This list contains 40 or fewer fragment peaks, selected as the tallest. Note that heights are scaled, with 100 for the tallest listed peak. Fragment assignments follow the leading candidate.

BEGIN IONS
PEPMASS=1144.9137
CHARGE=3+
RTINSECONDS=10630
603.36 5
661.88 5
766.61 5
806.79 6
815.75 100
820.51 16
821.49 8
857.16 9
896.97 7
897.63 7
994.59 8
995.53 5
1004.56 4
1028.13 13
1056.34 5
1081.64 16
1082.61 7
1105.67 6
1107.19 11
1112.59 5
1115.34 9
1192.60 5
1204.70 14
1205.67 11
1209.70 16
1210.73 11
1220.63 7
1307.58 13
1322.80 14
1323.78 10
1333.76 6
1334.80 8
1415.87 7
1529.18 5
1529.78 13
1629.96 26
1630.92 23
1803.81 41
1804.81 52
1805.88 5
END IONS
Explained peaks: y3+ (603.36), y10++ (661.88), y4+ (766.61), y13++ (815.75), b6+ (820.51), b6+ 13C (821.49), y14++ (896.97), y7+ (994.59), y7+ 13C (995.53), b8+ (1004.56), b17++ (1056.34), y8+ (1081.64), y8+ 13C (1082.61), b9+ (1105.67), b18++ (1112.59), y17++ (1115.34), y9-NH3+ (1192.60), b10+ (1204.70), b10+ 13C (1205.67), y9+ (1209.70), y9+ 13C (1210.73), y21++ (1307.58), y10+ (1322.80), y10+ 13C (1323.78), b11+ (1333.76), b24++ (1415.87), b26++ (1529.18), y13+ (1629.96), y13+ 13C (1630.92), b14+ (1803.81), b14+ 13C (1804.81)
Putative IDs:
  [TMT6plex]-YLAGADPSTVEM[Oxidation]C[Carbamidomethyl]YPPIIQSGGNYNLK[TMT6plex] (almost certain)
Modified residues: a TMT 6/10/11-plex tag on the N-terminus, oxidation on M12, carbamidomethylation on C13 and a TMT 6/10/11-plex tag on K27
Monoisotopic mass: 3431.7147 Da
Bond coverage: 14 of 26
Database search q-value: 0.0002
Source protein: FACT complex subunit SPT16 (SUPT16H, Q9Y5B9)
Protein positions: 230-256
Species: Homo sapiens

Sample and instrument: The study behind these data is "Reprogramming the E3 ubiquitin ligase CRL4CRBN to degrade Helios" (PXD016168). The sample was sourced from Homo sapiens. Experimental condition: run type: fraction series; strain: Jurkat; material: cells; health: T-cell acute lymphoblastic leukemia cell line; time: 4 hours; tmt channels: vehicle (DMSO) x3, ALV1 1 µM, ALV2 1 µM; fraction: 9. Enzyme: trypsin. Setup: Orbitrap Fusion Lumos, CID. Expect fragment mass errors of up to 0.5 m/z.